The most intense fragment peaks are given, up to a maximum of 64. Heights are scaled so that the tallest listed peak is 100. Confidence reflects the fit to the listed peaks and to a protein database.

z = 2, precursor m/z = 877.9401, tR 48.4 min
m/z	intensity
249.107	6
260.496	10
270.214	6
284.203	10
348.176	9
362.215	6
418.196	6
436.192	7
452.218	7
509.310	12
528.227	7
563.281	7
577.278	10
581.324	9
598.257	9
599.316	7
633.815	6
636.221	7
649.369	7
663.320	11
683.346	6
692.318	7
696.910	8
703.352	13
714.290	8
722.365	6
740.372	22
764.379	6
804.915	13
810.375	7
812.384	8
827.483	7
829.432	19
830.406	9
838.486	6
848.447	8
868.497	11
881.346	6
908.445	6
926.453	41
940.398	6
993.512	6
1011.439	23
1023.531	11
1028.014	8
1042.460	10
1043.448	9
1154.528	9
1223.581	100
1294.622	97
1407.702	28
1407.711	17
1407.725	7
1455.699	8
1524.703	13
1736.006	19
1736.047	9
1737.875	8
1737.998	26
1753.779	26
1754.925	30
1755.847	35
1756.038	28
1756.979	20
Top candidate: LVAPQAC[+57.0215]WPEAALVTE
Match confidence: 90%
Other possibilities: nothing close
Modified residues: carbamidomethylation on C7 | Calculated monoisotopic mass: 1753.8709 Da | Mass error: -3.0 ppm | Explained intensity: 38% | Bond coverage: 7 of 15 | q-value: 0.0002 | Observed mass: 1753.866 Da | Cleavage: one end was not made by the enzyme
Labelled peaks:
m/z 1223.58: b11
m/z 1294.62: b12
m/z 926.45: b8
m/z 740.37: b7
m/z 829.43: y8
m/z 1407.71: b13
m/z 1524.70: y14-H2O
m/z 509.31: b5
m/z 348.18: y3
m/z 908.45: b8-H2O
m/z 722.37: b7-H2O
m/z 249.11: y2

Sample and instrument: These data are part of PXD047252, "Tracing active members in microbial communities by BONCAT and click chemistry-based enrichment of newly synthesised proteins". The study covers Saccharomyces cerevisiae and Escherichia coli str. K-12 substr. W3110. Sample conditions: extract: newly synthesised protein eluate (amino acid-blocked streptavidin beads). Proteins were subjected to digestion with trypsin. Recorded on Bruker Daltonics timsTOF series.